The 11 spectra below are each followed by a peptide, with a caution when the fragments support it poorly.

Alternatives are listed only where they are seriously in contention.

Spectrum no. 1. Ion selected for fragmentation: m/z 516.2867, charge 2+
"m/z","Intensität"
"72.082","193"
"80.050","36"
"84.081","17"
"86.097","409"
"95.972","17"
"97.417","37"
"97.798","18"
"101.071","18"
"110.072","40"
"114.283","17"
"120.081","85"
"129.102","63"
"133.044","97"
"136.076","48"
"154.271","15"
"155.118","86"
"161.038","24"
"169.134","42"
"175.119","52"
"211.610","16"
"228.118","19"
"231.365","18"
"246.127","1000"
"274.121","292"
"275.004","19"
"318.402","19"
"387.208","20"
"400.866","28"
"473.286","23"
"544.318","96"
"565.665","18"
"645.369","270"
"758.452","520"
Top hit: C[Carbamidomethyl]ILTALGQR
P(correct): 99%
Other candidates: -
Molecular formula: C43H78N14O13S
Theoretical neutral mass: 1030.5593 Da
Intensity explained: 76%
From protein: Uncharacterized protein (NVIE_026520, A0A060HP90)
Location: 71-79
Order taken from the database: C1-I2, L6-Q8
Peak labels:
| m/z | ion |
|---|---|
| 86.097 | immonium L/I |
| 101.071 | immonium Q |
| 133.044 | a1+ |
| 175.119 | y1+ |
| 246.127 | a2+ |
| 274.121 | b2+ |
| 387.208 | b3+ |
| 473.286 | y4+ |
| 544.318 | y5+ |
| 645.369 | y6+ |
| 758.452 | y7+ |

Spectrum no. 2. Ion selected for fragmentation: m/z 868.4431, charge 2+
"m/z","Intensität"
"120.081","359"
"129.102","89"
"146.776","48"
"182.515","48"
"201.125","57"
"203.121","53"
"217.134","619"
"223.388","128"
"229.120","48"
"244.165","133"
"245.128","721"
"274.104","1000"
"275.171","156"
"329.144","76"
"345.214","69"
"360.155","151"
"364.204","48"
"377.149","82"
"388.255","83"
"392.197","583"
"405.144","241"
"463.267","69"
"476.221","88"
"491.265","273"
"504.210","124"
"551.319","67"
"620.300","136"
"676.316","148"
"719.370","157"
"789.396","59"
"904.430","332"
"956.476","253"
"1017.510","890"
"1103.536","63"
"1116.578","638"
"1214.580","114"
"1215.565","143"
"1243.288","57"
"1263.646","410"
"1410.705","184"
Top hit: IDPFFVIDLSEDTPK
P(correct): 99%
Other candidates: -
Molecular formula: C81H122N16O26
Theoretical neutral mass: 1734.8716 Da
Intensity explained: 67%
From protein: Beta propeller domain containing protein (NVIE_002220, A0A060HML7)
Location: 545-559
Order taken from the database: I1-D2, S10-D12, P14-K15
Peak labels:
| m/z | ion |
|---|---|
| 120.081 | immonium F |
| 129.102 | y1-H2O+ |
| 201.125 | a2+ |
| 217.134 | int. PF-CO |
| 229.120 | b2+ |
| 244.165 | y2+ |
| 245.128 | int. PF |
| 345.214 | y3+ |
| 360.155 | int. DPF |
| 392.197 | int. PFF |
| 491.265 | int. PFFV |
| 620.300 | b5+ |
| 676.316 | y6+ |
| 719.370 | b6+ |
| 789.396 | y7+ |
| 904.430 | y8+ |
| 1017.510 | y9+ |
| 1116.578 | y10+ |
| 1263.646 | y11+ |
| 1410.705 | y12+ |

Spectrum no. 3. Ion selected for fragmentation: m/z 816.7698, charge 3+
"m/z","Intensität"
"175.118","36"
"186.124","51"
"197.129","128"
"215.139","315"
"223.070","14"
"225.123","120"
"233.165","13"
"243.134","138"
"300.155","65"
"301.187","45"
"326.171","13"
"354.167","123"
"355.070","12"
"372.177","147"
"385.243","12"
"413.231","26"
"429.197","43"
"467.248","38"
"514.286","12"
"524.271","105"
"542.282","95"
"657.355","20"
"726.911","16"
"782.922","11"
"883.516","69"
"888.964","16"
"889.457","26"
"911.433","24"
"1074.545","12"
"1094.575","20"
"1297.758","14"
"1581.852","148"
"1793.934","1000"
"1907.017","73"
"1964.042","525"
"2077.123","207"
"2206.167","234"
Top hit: EIEIGIPDEQGRLDILMIHTR
P(correct): 99%
Other candidates: -
Molecular formula: C106H178N30O34S
Theoretical neutral mass: 2447.2842 Da
Intensity explained: 89%
From protein: AAA family ATPase, CDC48 subfamily (cdc48-5, A0A060HSK4)
Location: 348-368
Order taken from the database: E1-I2, P7-D8, Q10-D14, M17-T20
Peak labels:
| m/z | ion |
|---|---|
| 175.118 | y1+ |
| 215.139 | a2+ |
| 225.123 | b2-H2O+ |
| 243.134 | b2+ |
| 300.155 | int. EIG |
| 326.171 | int. IPD |
| 354.167 | b3-H2O+ |
| 372.177 | b3+ |
| 467.248 | b4-H2O+ |
| 514.286 | a5+ |
| 524.271 | b5-H2O+ |
| 542.282 | b5+ |
| 657.355 | y5+ |
| 726.911 | y12++ |
| 782.922 | y13-NH3++ |
| 883.516 | y7+ |
| 888.964 | y15-NH3++ |
| 1094.575 | y19-H2O++ |
| 1581.852 | y13+ |
| 1793.934 | y15+ |
| 1907.017 | y16+ |
| 1964.042 | y17+ |
| 2077.123 | y18+ |
| 2206.167 | y19+ |

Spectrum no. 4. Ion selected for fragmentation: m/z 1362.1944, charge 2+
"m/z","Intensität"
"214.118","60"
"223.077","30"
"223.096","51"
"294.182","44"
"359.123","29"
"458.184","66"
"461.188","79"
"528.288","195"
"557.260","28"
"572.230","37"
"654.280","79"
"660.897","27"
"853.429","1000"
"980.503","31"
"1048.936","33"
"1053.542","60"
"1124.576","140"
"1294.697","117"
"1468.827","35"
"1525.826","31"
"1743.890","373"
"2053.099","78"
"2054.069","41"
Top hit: VNVDENPVISNTFGIASIPTMMVFK
P(correct): 90%
Other candidates: -
Molecular formula: C122H195N29O37S2
Theoretical neutral mass: 2722.3710 Da
Intensity explained: 78%
From protein: Putative thioredoxin (Modular protein) (NVIE_024000, A0A060HT50)
Location: 167-191
Order taken from the database: V1-N2, V3-E5, P7-I9, S10-F13, G14-I15, S17-I18, P19-V23, F24-K25
Peak labels:
| m/z | ion |
|---|---|
| 214.118 | b2+ |
| 294.182 | y2+ |
| 461.188 | int. PTMM |
| 557.260 | b5+ |
| 654.280 | b6-NH3+ |
| 853.429 | y7+ |
| 980.503 | b9+ |
| 1053.542 | y9+ |
| 1124.576 | y10+ |
| 1294.697 | y12+ |
| 1743.890 | y16+ |
| 2053.099 | y19+ |

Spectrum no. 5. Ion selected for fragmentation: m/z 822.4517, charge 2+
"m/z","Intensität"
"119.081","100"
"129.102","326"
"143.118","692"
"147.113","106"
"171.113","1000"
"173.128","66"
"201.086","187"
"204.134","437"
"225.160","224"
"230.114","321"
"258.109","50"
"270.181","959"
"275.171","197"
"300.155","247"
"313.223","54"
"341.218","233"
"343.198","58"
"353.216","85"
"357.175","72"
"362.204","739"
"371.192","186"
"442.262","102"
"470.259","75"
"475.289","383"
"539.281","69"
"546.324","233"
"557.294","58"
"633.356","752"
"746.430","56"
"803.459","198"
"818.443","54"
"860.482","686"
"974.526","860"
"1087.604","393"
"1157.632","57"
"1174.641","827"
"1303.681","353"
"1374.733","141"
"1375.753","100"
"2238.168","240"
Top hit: GIVAESLNGGISALSAGK
P(correct): 99%
Other candidates: -
Molecular formula: C70H122N20O25
Theoretical neutral mass: 1642.8890 Da
Intensity explained: 87%
From protein: Putative cysteine synthase (cysM1, A0A060HR66)
Location: 499-516
Order taken from the database: G1-I2, G10-I11
Peak labels:
| m/z | ion |
|---|---|
| 129.102 | y1-H2O+ |
| 143.118 | a2+ |
| 147.113 | y1+ |
| 171.113 | b2+ |
| 201.086 | int. AE |
| 204.134 | y2+ |
| 270.181 | b3+ |
| 275.171 | y3+ |
| 300.155 | int. VAE |
| 313.223 | a4+ |
| 341.218 | b4+ |
| 343.198 | int. ALSA |
| 362.204 | y4+ |
| 442.262 | a5+ |
| 470.259 | b5+ |
| 475.289 | y5+ |
| 539.281 | b6-H2O+ |
| 546.324 | y6+ |
| 557.294 | b6+ |
| 633.356 | y7+ |
| 803.459 | y9+ |
| 860.482 | y10+ |
| 974.526 | y11+ |
| 1087.604 | y12+ |
| 1174.641 | y13+ |
| 1303.681 | y14+ |
| 1374.733 | y15+ |

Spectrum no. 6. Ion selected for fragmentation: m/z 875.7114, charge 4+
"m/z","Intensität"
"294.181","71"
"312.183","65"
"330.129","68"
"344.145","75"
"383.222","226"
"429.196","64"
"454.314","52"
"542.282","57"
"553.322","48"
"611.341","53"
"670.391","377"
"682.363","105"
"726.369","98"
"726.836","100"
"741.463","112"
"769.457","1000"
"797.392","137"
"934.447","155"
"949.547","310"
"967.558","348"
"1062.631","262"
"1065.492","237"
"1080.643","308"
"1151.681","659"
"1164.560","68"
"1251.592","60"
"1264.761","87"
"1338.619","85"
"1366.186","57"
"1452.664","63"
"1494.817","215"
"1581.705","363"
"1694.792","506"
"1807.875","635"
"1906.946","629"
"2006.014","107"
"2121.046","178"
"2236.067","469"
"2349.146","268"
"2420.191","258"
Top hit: RLAISEVPTLAIDDVVILENSSVMHDEAVAHR
P(correct): 99%
Other candidates: -
Molecular formula: C151H251N43O50S
Theoretical neutral mass: 3498.8141 Da
Intensity explained: 94%
From protein: DNA-directed RNA polymerase subunit Rpo3 (rpoD, A0A060HFP5)
Location: 33-64
Order taken from the database: R1-I4, S5-E6, P8-T9, A28-R32
Peak labels:
| m/z | ion |
|---|---|
| 330.129 | int. DDV |
| 344.145 | int. IDD |
| 429.196 | int. DDVV |
| 454.314 | b4+ |
| 553.322 | y5+ |
| 611.341 | int. PTLAID |
| 670.391 | b6+ |
| 682.363 | y6+ |
| 726.836 | y13++ |
| 741.463 | a7+ |
| 769.457 | b7+ |
| 797.392 | y7+ |
| 934.447 | y8+ |
| 949.547 | b9-H2O+ |
| 967.558 | b9+ |
| 1062.631 | b10-H2O+ |
| 1065.492 | y9+ |
| 1080.643 | b10+ |
| 1151.681 | b11+ |
| 1164.560 | y10+ |
| 1251.592 | y11+ |
| 1264.761 | b12+ |
| 1338.619 | y12+ |
| 1366.186 | y25++ |
| 1452.664 | y13+ |
| 1494.817 | b14+ |
| 1581.705 | y14+ |
| 1694.792 | y15+ |
| 1807.875 | y16+ |
| 1906.946 | y17+ |
| 2006.014 | y18+ |
| 2121.046 | y19+ |
| 2236.067 | y20+ |
| 2349.146 | y21+ |
| 2420.191 | y22+ |

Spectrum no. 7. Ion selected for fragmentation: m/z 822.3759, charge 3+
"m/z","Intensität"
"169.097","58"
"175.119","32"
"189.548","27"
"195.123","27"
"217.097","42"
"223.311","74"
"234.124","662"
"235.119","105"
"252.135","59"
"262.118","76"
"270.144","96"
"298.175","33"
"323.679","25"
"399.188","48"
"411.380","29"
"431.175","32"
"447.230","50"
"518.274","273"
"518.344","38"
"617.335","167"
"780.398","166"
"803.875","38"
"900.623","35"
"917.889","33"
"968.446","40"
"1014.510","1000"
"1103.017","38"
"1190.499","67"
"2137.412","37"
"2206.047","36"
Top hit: NFPATEEAGSAFNDPHYVAGNTR
P(correct): 90%
Other candidates: -
Molecular formula: C107H153N31O37
Theoretical neutral mass: 2464.1044 Da
Intensity explained: 74%
From protein: Fructose-1,6-bisphosphate aldolase/phosphatase (fbp, A0A060HR72)
Location: 242-264
Order taken from the database: N1-F2, P3-D14, P15-H16, V18-A19, G20-T22
Peak labels:
| m/z | ion |
|---|---|
| 169.097 | int. PA |
| 175.119 | y1+ |
| 234.124 | a2+ |
| 235.119 | int. PH |
| 252.135 | int. PAT-H2O |
| 262.118 | b2+ |
| 270.144 | int. PAT |
| 399.188 | int. PATE |
| 431.175 | int. ATEE |
| 447.230 | y4+ |
| 617.335 | y6+ |
| 780.398 | y7+ |
| 1014.510 | y9+ |

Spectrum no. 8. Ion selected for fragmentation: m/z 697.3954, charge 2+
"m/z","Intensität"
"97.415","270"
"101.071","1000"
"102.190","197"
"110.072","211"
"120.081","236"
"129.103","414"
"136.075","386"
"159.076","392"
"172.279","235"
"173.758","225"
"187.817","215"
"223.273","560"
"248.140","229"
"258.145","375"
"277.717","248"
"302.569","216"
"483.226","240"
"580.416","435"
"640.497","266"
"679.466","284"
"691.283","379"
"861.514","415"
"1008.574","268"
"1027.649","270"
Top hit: TGVQFAINVAVFK
P(correct): 90%
Other candidates: -
Molecular formula: C66H104N16O17
Theoretical neutral mass: 1392.7765 Da
Intensity explained: 39%
From protein: Putative GTP binding protein (NVIE_006170, A0A060HHK9)
Location: 307-319
Order taken from the database: T1-G2, A6-K13
Peak labels:
| m/z | ion |
|---|---|
| 101.071 | immonium Q |
| 120.081 | immonium F |
| 129.103 | y1-H2O+ |
| 159.076 | b2+ |
| 258.145 | b3+ |
| 861.514 | y8+ |
| 1008.574 | y9+ |

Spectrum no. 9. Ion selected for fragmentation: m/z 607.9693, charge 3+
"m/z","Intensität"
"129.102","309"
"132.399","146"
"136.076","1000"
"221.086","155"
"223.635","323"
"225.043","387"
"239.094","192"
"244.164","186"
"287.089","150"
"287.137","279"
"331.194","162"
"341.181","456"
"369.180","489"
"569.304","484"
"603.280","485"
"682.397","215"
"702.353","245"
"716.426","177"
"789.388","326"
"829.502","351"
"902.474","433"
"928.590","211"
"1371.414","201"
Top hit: ARPDYVSMGYITHSPK
P(correct): 99%
Other candidates: -
Molecular formula: C81H124N22O24S
Theoretical neutral mass: 1820.8880 Da
Intensity explained: 52%
From protein: Nicotinate-nucleotide pyrophosphorylase [carboxylating] (nadC, A0A060HLV6)
Location: 258-273
Order taken from the database: A1-Y5, G9-Y10, T12-H13, P15-K16
Peak labels:
| m/z | ion |
|---|---|
| 129.102 | y1-H2O+ |
| 136.076 | immonium Y |
| 244.164 | y2+ |
| 331.194 | y3+ |
| 569.304 | y5+ |
| 603.280 | b5+ |
| 682.397 | y6+ |
| 702.353 | b6+ |
| 789.388 | b7+ |
| 902.474 | y8+ |

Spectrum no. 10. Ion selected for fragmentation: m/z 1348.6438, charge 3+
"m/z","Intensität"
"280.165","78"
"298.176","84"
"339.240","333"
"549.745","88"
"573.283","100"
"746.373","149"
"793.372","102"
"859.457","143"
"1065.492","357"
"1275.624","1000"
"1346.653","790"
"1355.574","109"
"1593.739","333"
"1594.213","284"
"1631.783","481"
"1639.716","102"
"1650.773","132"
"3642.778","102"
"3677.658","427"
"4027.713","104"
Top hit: LGPVTDYLSINENEC[Carbamidomethyl]DHLASALGLDAPLGTNYGPDDVK
P(correct): 60%
Other candidates: -
Peak labels:
| m/z | ion |
|---|---|
| 280.165 | int. PVT-H2O |
| 298.176 | int. PVT |
| 573.283 | y5+ |
| 746.373 | b7+ |
| 793.372 | y7+ |
| 859.457 | b8+ |
| 1065.492 | y10+ |
| 1275.624 | y12+ |
| 1346.653 | y13+ |
| 1631.783 | y16+ |
| 3677.658 | y34+ |

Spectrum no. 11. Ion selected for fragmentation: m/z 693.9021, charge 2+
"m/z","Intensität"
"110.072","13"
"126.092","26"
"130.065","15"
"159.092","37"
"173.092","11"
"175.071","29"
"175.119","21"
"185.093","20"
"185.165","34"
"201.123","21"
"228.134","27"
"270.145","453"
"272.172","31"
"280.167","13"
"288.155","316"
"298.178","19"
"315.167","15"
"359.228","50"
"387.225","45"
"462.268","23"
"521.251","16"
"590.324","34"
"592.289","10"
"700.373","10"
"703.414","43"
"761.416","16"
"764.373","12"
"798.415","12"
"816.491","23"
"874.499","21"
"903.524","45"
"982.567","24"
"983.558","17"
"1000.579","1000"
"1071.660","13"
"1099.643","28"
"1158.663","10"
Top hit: SSLVPSLLQSLSR
P(correct): 99%
Other candidates: -
Molecular formula: C60H107N17O20
Theoretical neutral mass: 1385.7878 Da
Intensity explained: 87%
From protein: phenylalanine--tRNA ligase (pheT, A0A060HFR5)
Location: 422-434
Order taken from the database: S10-S12
Peak labels:
| m/z | ion |
|---|---|
| 175.071 | b2+ |
| 175.119 | y1+ |
| 185.093 | int. PS |
| 201.123 | int. SL |
| 270.145 | b3-H2O+ |
| 280.167 | int. PSL-H2O |
| 288.155 | b3+ |
| 298.178 | int. PSL |
| 359.228 | a4+ |
| 387.225 | b4+ |
| 462.268 | y4+ |
| 590.324 | y5+ |
| 703.414 | y6+ |
| 816.491 | y7+ |
| 903.524 | y8+ |
| 982.567 | y9-H2O+ |
| 983.558 | y9-NH3+ |
| 1000.579 | y9+ |
| 1099.643 | y10+ |

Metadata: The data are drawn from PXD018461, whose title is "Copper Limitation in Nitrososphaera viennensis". The sample material stems from Nitrososphaera viennensis EN76. Digestion protease: trypsin. The measurements were made on Q Exactive Plus. Fragments with a clear isotope pattern were recalculated as singly charged ions.